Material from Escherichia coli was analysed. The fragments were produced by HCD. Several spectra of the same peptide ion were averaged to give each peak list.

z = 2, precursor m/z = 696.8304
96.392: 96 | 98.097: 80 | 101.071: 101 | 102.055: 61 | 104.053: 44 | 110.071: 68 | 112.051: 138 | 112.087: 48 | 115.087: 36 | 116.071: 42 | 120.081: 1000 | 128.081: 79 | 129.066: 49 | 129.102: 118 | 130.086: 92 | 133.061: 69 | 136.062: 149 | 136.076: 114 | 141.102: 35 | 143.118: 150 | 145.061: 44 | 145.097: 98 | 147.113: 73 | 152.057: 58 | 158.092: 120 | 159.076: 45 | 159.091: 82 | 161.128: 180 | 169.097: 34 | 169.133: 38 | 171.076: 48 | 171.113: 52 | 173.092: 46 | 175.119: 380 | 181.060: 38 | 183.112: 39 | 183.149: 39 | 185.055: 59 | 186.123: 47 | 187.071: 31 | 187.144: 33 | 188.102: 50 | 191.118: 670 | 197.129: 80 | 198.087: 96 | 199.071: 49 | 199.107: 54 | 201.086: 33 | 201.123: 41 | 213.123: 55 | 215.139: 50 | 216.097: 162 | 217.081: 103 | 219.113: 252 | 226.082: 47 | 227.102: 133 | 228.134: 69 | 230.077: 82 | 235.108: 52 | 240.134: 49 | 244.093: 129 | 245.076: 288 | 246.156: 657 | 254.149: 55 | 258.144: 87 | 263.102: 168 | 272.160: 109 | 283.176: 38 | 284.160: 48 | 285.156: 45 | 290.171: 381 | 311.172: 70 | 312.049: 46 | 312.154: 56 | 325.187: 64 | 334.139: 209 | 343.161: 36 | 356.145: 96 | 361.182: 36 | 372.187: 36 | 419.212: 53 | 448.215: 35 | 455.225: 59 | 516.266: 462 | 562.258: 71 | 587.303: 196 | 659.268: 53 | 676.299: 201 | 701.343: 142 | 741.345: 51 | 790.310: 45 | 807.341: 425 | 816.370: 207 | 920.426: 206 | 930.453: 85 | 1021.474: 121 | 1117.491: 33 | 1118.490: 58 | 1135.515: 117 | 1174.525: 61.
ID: SGINTLMNNSDAR
Reliability: 0.99
PTMs: none
Molecular formula: C54H93N19O22S
Calculated mass: 1391.6463 Da
Explained intensity: 25%
Cleavages seen: 11 of 12
Protein: Diguanylate cyclase DgcN (dgcN, P46139)
Residues whose order the peaks leave open: S1-G2
Assigned peaks:
104.053: immonium M
112.087: immonium R-NH3
145.061: b2
158.092: y1-NH3
175.119: y1
240.134: b3-H2O
246.156: y2
258.144: b3
285.156: int. GIN
361.182: y3
372.187: b4
448.215: y4
455.225: b5-H2O
562.258: y5
659.268: y6-NH3
676.299: y6
790.310: y7-NH3
807.341: y7
920.426: y8
1021.474: y9
1118.490: y10-NH3
1135.515: y10